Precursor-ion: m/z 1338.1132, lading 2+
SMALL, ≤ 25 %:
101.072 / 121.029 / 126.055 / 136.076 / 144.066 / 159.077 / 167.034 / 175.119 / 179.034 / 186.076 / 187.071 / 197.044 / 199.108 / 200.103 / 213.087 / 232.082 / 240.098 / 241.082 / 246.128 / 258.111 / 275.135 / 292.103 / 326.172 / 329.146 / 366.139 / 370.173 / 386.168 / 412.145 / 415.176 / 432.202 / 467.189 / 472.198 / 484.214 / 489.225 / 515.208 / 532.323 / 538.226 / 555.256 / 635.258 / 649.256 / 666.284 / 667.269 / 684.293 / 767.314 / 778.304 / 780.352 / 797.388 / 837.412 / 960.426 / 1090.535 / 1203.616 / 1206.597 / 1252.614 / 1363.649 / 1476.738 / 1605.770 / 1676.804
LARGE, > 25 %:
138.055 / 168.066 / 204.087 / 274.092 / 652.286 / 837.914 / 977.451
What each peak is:
101.072 immonium Q
136.076 immonium Y
159.077 a2
175.119 y1
187.071 b2
199.108 PT internal
200.103 AQ internal
240.098 b3-H2O
258.111 b3
326.172 PLD internal
329.146 AQE internal
370.173 PTGN internal
386.168 b4
415.176 y3-NH3
432.202 y3
472.198 y4-NH3
484.214 PTGNN internal
489.225 y4
515.208 b5
555.256 PTGNNA internal
635.258 y5-NH3
652.286 y5
767.314 y6
960.426 y8-NH3
977.451 y8
1090.535 y9
1203.616 y10
1363.649 y11
1476.738 y12
1605.770 y13
1676.804 y14
Best match: DAAQEPTGNNAEIC[Carbamidomethyl]LLPLDYGPC[Carbamidomethyl]R with an M+1 precursor
Assignment confidence: favoured, 70%
Other possibilities: DAAQEPTGN[Deamidated]NAEIC[Carbamidomethyl]LLPLDYGPC[Carbamidomethyl]R - outside chance, 10%; DAAQEPTGNN[Deamidated]AEIC[Carbamidomethyl]LLPLDYGPC[Carbamidomethyl]R - outside chance, 10%
Source protein: Tissue factor pathway inhibitor 2 (TFPI2, P48307); Position in protein: 23-46; Species: Homo sapiens; Observed mass: 2674.212 Da (M+1 peak)

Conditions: The analysed material came from Homo sapiens. Recorded for this sample: strain: normal human dermal fibroblasts (primary); material: cell culture supernatant (secreted proteins); treatment: untreated control; method: label-free DDA, Q Exactive. The experiment used HCD for fragmentation.